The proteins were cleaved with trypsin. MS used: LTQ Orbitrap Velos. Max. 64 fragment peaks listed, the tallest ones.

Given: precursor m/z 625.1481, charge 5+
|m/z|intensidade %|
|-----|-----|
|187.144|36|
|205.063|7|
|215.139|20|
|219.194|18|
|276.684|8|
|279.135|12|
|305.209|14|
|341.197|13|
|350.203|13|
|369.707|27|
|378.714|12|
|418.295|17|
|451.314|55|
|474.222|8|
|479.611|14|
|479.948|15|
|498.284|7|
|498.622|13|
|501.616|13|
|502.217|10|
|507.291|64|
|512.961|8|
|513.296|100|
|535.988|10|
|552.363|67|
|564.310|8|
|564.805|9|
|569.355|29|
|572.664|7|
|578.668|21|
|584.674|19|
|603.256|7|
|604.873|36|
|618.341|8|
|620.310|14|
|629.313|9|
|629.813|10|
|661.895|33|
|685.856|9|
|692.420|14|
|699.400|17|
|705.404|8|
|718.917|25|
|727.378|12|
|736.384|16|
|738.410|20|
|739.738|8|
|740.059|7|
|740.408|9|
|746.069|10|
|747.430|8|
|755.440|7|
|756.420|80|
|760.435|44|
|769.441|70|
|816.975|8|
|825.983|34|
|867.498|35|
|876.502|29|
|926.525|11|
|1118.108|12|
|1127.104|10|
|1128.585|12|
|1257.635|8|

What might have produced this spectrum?
#1 (+304.21)-LTADK(+304.21)ANNTLTIEDSGIGM(+15.99)TK(+304.21) (99%)

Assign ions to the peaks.
| m/z | ion |
|---|---|
| 187.144 | internal-TL-CO |
| 205.063 | internal-GM(+15.99) |
| 215.139 | internal-TL |
| 276.684 | y2++ |
| 305.209 | whole tag |
| 341.197 | y3-H2O++ |
| 350.203 | y3++ |
| 369.707 | y4-H2O++ |
| 378.714 | y4++ |
| 418.295 | b1+ |
| 451.314 | y1+ |
| 552.363 | y2+ |
| 569.355 | b5++ |
| 604.873 | b6++ |
| 620.310 | y9-H2O++ |
| 629.313 | y9++ |
| 629.813 | y9++ isotope |
| 661.895 | b7++ |
| 685.856 | y10++ |
| 692.420 | y4-CH4SO+ |
| 699.400 | y3+ |
| 705.404 | b4+ |
| 718.917 | b8++ |
| 727.378 | y11-H2O++ |
| 736.384 | y11++ |
| 738.410 | y4-H2O+ |
| 756.420 | y4+ |
| 760.435 | b9-H2O++ |
| 769.441 | b9++ |
| 816.975 | b10-H2O++ |
| 825.983 | b10++ |
| 867.498 | b11-H2O++ |
| 876.502 | b11++ |
| 926.525 | y6+ |
| 1118.108 | b16-H2O++ |
| 1127.104 | b16++ |
| 1128.585 | y8+ |
| 1257.635 | y9+ |

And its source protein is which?
Heat shock protein 90 (Q5DK78), residues 45 to 65.